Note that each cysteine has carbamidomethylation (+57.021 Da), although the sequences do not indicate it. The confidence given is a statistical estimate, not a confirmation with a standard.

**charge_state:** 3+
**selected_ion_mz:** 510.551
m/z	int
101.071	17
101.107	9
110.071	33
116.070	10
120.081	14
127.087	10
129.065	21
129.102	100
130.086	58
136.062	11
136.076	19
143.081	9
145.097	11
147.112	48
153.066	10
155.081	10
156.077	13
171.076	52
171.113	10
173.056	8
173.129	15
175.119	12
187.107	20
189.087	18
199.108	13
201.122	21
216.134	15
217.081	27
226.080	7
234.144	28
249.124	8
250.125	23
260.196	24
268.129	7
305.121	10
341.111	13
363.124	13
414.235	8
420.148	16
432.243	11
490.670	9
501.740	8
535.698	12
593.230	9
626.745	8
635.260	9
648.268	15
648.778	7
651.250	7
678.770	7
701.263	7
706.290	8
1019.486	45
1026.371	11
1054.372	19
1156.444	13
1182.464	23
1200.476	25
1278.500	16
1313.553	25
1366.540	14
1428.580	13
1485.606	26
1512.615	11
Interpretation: TDINQDNASTPTSK + a calcium ion in place of two protons (+37.947 Da) (site open) [40%] / something unlisted [60%]
Neutral mass: 1528.631 Da
Labelled peaks:
129.102  y1-18
130.086  y1-17
147.112  y1
234.144  y2
217.081  b2
1313.553  y12
1200.476  y11
1182.464  y11-18
189.087  a2
101.071  Q immonium
216.134  y2-18
1428.580  y13
432.243  y4
101.107  K immonium
414.235  y4-18
706.290  y13-17^2

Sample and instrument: Peptides were produced with trypsin as the protease. Acquisition instrument: Q Exactive. The software merged each recognised isotope cluster into one peak at charge 1.